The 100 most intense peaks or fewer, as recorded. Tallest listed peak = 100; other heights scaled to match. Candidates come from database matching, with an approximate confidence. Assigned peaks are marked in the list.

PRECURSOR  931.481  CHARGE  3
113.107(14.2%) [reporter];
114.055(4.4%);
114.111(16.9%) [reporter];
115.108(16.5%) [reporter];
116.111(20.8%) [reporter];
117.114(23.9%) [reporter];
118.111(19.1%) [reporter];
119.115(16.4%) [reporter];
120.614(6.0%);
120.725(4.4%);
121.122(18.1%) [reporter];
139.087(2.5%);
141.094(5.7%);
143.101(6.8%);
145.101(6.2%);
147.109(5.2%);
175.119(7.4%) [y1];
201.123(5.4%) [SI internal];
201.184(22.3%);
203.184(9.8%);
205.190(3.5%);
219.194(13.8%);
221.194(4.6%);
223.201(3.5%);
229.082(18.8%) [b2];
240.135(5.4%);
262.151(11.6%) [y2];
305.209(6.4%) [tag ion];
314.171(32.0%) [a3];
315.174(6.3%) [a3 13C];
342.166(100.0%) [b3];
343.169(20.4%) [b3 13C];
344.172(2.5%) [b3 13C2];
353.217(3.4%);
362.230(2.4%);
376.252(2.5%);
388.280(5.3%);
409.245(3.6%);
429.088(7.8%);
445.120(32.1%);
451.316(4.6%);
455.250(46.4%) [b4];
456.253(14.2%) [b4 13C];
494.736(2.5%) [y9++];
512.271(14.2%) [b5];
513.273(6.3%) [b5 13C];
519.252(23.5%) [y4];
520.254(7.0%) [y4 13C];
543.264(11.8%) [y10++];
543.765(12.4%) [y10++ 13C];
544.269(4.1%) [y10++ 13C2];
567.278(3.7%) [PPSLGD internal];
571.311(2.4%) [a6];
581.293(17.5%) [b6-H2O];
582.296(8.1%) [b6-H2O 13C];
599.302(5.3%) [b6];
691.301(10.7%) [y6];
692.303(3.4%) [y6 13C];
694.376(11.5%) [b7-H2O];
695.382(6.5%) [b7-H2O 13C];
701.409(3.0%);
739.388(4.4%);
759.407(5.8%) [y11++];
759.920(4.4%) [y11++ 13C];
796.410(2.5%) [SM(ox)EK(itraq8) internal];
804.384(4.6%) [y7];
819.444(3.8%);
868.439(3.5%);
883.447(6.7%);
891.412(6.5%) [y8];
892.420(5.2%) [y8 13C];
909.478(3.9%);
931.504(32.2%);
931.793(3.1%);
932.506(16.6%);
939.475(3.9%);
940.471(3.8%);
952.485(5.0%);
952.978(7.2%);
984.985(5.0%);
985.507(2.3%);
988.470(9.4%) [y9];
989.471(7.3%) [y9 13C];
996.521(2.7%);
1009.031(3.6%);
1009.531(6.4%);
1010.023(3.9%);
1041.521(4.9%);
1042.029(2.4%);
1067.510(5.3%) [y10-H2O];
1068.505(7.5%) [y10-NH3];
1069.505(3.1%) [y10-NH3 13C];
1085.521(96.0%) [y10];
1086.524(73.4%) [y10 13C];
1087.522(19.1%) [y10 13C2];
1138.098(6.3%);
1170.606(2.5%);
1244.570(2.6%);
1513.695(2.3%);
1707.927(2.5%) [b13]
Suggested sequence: (ac)-ADLLGSILSSM(ox)EK(itraq8)PPSLGDQESR
Confidence: 0.99
PTMs: acetylation on the N-terminus, oxidation on M11 and an iTRAQ 8-plex tag on K13; Calculated mass: 2791.4216 Da; Explained intensity: 73%; Cleavages seen: 14 of 22; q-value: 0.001; Precursor neutral mass: 2791.421 Da; Stretches of unproven order: A1-D2, I7-E12, G18-D19, Q20-E21

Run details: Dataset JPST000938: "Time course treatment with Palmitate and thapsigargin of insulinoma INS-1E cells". The origin of the sample is Rattus rattus. Sample conditions: material: INS-1E insulinoma cells; strain: INS-1E. The peptides result from digestion with trypsin. Acquisition details: instrument LTQ Orbitrap Velos, fragmentation HCD.